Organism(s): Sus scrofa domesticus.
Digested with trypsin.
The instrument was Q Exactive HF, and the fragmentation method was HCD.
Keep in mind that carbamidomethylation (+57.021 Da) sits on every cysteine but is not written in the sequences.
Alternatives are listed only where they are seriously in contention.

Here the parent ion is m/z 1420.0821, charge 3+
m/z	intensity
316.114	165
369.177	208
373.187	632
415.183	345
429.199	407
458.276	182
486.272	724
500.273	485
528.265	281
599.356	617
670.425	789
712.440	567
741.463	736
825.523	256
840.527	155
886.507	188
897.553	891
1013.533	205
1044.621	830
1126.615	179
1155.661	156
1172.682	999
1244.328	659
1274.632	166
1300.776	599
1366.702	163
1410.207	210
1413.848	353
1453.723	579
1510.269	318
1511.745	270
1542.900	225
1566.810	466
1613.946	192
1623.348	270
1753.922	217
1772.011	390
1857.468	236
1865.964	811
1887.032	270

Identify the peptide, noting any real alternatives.
IEEGVPQFLILISSGKSDDEVDDSAAELKQFGVAPLTIAR (near certain, 99%)

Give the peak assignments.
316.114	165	int EEG
369.177	208	none
373.187	632	int PQF
415.183	345	int EEGV
429.199	407	b4
458.276	182	none
486.272	724	int PQFL
500.273	485	a5
528.265	281	b5
599.356	617	int PQFLI
670.425	789	y6
712.440	567	int PQFLIL
741.463	736	y7
825.523	256	none
840.527	155	y8
886.507	188	y17^2
897.553	891	y9
1013.533	205	b9
1044.621	830	y10
1126.615	179	b10
1155.661	156	y11-NH3
1172.682	999	y11
1244.328	659	none
1274.632	166	none
1300.776	599	y12
1366.702	163	y26^2
1410.207	210	y27^2
1413.848	353	y13
1453.723	579	y28^2
1510.269	318	y29^2
1511.745	270	none
1542.900	225	y14
1566.810	466	y30^2
1613.946	192	y15
1623.348	270	y31^2
1753.922	217	none
1772.011	390	y17
1857.468	236	y35-NH3^2
1865.964	811	none
1887.032	270	y18